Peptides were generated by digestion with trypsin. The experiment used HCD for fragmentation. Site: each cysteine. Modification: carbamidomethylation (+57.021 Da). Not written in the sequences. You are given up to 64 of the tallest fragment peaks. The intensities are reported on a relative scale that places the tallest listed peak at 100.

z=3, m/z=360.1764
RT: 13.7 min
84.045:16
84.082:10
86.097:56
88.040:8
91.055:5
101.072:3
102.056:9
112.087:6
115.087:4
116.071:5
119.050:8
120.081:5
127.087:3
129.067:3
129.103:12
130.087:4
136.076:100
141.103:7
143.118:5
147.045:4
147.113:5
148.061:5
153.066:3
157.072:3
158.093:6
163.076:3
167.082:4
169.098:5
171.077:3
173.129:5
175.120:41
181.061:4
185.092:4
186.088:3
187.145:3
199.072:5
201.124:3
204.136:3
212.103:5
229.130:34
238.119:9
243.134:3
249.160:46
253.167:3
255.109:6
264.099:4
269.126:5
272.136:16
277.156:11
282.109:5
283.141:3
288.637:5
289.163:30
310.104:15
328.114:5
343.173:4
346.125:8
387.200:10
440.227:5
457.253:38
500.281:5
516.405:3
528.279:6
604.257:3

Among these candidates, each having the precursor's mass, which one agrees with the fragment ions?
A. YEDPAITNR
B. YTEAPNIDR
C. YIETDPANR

Answer: C
Matches among the b and y ions: 2 for A, 1 for B and 5 for C.

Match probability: 95%
Identified fragments: 84.045 imm E-H2O, 86.097 imm L/I, 88.040 imm D, 102.056 imm E, 112.087 imm R-NH3, 136.076 imm Y, 141.103 int. PA-CO, 158.093 y1-NH3, 169.098 int. PA, 175.120 y1, 186.088 int. AN, 229.130 y4++, 243.134 int. IE, 249.160 a2, 272.136 y2-NH3, 277.156 b2, 283.141 int. PAN, 289.163 y2, 328.114 int. ETD-H2O, 343.173 y3-NH3, 346.125 int. ETD, 440.227 y4-NH3, 457.253 y4